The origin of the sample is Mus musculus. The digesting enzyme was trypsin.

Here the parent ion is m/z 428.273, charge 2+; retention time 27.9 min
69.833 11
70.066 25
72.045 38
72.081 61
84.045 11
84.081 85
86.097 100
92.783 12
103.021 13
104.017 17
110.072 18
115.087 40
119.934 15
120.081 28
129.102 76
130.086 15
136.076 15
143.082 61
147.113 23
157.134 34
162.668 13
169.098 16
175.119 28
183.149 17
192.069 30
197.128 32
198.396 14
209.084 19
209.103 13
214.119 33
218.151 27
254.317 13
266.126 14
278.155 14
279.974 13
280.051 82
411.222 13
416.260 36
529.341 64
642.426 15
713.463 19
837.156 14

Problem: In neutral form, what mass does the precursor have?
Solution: (m/z − 1.00728) × 2 = 854.531 Da.

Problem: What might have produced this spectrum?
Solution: AAAIIIQR
ID confidence: confident, 99%
Close rivals: none in contention

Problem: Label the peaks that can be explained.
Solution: 84.05: imm. Q-17, 86.10: imm. L/I, 115.09: a2, 143.08: b2, 175.12: y1, 214.12: b3, 416.26: y3, 529.34: y4, 642.43: y5, 713.46: y6

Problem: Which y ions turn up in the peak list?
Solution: y1, y3, y4, y5 and y6.

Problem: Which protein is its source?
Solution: Abnormal spindle-like microcephaly-associated protein homolog (Aspm, Q8CJ27), residues 2650 to 2657.